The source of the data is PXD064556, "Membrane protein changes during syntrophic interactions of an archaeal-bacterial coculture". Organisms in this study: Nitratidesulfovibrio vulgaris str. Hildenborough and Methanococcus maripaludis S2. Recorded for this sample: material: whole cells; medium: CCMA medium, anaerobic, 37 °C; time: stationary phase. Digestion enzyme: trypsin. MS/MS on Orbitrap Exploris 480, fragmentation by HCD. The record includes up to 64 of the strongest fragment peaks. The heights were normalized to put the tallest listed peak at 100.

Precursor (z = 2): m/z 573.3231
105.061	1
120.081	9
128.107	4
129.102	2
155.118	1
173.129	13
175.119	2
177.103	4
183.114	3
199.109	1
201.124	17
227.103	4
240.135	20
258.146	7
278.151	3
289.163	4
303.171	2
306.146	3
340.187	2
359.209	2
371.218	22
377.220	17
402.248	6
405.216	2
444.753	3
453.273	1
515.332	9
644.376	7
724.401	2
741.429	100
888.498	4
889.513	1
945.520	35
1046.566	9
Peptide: VTGFPEILGGR - very strong, 99%
Mods: none
Chemical formula: C52H84N14O15
Precursor error: +6.6 ppm
Explained intensity: 94%
Cleavages seen: 9 of 10
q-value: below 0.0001
Species: Nitratidesulfovibrio vulgaris
Measured neutral mass: 1144.632 Da
Explained peaks: 120.081 = Imm-F, 173.129 = a_2, 175.119 = y_1, 183.114 = b_2-H2O, 199.109 = int(PE-CO), 201.124 = b_2, 227.103 = int(PE), 240.135 = b_3-H2O, 258.146 = b_3, 289.163 = y_3, 306.146 = int(TGF), 340.187 = int(PEI), 371.218 = y_7(2+), 377.220 = a_4, 402.248 = y_4, 405.216 = b_4, 444.753 = y_8(2+), 453.273 = int(PEIL), 515.332 = y_5, 644.376 = y_6, 724.401 = y_7-NH3, 741.429 = y_7, 888.498 = y_8, 945.520 = y_9, 1046.566 = y_10